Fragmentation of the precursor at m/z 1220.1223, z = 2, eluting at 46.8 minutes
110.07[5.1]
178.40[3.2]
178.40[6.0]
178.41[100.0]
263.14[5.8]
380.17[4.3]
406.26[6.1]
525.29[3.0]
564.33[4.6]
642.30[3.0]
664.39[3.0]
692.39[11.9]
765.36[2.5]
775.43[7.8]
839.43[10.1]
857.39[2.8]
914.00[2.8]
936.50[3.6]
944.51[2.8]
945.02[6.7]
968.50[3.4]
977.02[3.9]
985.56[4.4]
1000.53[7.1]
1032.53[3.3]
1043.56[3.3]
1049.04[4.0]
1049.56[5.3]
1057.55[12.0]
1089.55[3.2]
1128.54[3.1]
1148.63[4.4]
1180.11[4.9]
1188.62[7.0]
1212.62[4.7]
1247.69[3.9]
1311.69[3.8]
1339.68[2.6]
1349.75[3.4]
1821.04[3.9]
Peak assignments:
m/z 110.07: Imm-H
m/z 263.14: y2+
m/z 380.17: int NHQ
m/z 406.26: b1+
m/z 564.33: b3+
m/z 642.30: y5+
m/z 664.39: a4+
m/z 692.39: b4+
m/z 775.43: b5-CH4SO+
m/z 839.43: b5+
m/z 857.39: y7+
m/z 985.56: b7-CH4SO+
m/z 1032.53: b7-NH3+
m/z 1049.56: b7+
m/z 1128.54: y10+
m/z 1148.63: b8-CH4SO+
m/z 1212.62: b8+
m/z 1247.69: b9-CH4SO+
m/z 1311.69: b9+
What it could be:
- (tmtpro)-TGTQM(ox)PIYVTGITNHQNPF - confident
Mods: a TMTpro tag on the N-terminus and oxidation on M5
Molecular formula: C102[13C]7H168N26[15N]2O33S
Mass error: +3.1 ppm

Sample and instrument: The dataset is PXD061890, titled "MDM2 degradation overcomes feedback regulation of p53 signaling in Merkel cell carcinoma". Species: Homo sapiens. Digest: trypsin. Peptides were fragmented with HCD and the spectra were recorded on Orbitrap Fusion Lumos.